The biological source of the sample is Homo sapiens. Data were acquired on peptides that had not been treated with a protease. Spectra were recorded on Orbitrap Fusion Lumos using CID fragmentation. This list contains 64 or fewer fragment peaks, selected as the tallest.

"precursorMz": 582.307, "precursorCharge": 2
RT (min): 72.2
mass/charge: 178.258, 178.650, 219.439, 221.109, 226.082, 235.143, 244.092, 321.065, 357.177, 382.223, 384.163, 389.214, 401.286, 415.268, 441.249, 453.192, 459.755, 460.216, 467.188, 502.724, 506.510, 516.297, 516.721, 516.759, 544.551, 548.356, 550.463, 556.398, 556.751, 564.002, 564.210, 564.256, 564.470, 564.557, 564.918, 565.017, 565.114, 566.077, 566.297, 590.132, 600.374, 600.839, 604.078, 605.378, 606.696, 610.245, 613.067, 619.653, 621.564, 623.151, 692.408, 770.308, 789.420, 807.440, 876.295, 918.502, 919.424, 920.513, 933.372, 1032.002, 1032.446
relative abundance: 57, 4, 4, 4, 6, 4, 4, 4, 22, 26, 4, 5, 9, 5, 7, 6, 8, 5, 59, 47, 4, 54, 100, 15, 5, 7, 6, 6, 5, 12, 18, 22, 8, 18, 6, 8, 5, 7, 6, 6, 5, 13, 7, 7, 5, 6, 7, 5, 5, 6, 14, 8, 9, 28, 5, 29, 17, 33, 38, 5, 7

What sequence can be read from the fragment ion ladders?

With a charge of 2+, the precursor at m/z 582.307 amounts to 1162.599 Da as a neutral molecule.

y fragments, read from the C-terminus, starting with one water and one proton (19.018):
y 401.286: +382.268 = a gap that this step does not resolve
y 548.356: +147.070 = F
y 605.378: +57.022 = G
y 692.408: +87.030 = S
y 807.440: +115.032 = D
y 920.513: +113.073 = L/I
Subtracting the last y ion from MH+: 243.09 = perhaps D + Q, or E + N, or G + W (order unknown)

b-ion series, N-terminus onward, starting at 1.007 (a proton):
b2 244.092: +243.085 = perhaps D + Q, or E + N, or G + W (order unknown)
b3 357.177: +113.085 = L/I
b 919.424: +562.247 = a gap that this step does not resolve
Taking water and the last b ion from MH+ leaves 226.17 = a gap consistent with L/I + L/I

Joining the ladders at b 919.424 and y 401.286: 156.10 = R

So far the sequence reads <gap 243.085>LDSGFR<gap 226.17>, with masses in place of the unread parts. L stands for leucine or isoleucine, which have the same mass.

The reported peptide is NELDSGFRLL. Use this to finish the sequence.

- NE: calculated 243.086, observed 243.085
- LL: calculated 226.168, observed 226.17
Its calculated mass is 1162.598 Da, and the precursor gives 1162.599.

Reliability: 99%
Assignments:
* 226.082 = b2-18
* 244.092 = b2
* 357.177 = b3
* 401.286 = y3
* 460.216 = b8^2
* 516.759 = b9^2
* 548.356 = y4
* 605.378 = y5
* 692.408 = y6
* 789.420 = y7-18
* 807.440 = y7
* 919.424 = b8
* 920.513 = y8